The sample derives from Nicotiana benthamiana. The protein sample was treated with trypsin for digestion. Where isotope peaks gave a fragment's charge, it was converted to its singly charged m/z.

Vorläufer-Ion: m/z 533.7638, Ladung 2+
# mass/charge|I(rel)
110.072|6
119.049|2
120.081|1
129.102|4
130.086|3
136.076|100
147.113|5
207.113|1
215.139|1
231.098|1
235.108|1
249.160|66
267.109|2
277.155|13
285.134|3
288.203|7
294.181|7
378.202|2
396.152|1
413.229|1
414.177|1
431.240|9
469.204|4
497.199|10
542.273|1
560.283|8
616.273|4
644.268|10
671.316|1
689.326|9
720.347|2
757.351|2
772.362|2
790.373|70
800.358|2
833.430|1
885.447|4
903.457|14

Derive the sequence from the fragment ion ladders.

Given a precursor m/z of 533.7638 and a charge of 2+, the neutral mass equals 1065.513 Da.

y series, read from the C-terminus, starting from water plus a proton (19.018):
y1 147.113: +128.095 = K
y2 294.181: +147.068 = F
y3 431.240: +137.059 = H
y4 560.283: +129.043 = E
y5 689.326: +129.043 = E
y6 790.373: +101.047 = T
y7 903.457: +113.084 = L/I
What is left from the last y ion to MH+: 163.06 = Y

The b series is read from the N-terminus and starts from a proton (1.007):
b2 277.155: +276.148 = a gap that fits L/I + Y (order open)
b3 378.202: +101.047 = T

The peptide matched here is YLTEEHFK; its mass is calculated as 1065.513 Da. These steps cannot tell L from I.

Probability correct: 99%
Peak annotations:
- immonium H, 110.072
- immonium F, 120.081
- y1-H2O, 129.102
- y1-NH3, 130.086
- immonium Y, 136.076
- y1, 147.113
- LT internal, 215.139
- TE internal, 231.098
- a2, 249.160
- EH internal, 267.109
- b2, 277.155
- HF internal, 285.134
- y2, 294.181
- b3, 378.202
- EEH internal, 396.152
- y3-H2O, 413.229
- EHF internal, 414.177
- y3, 431.240
- TEEH internal, 497.199
- y4-H2O, 542.273
- y4, 560.283
- y5-H2O, 671.316
- y5, 689.326
- y6-H2O, 772.362
- y6, 790.373
- y7-H2O, 885.447
- y7, 903.457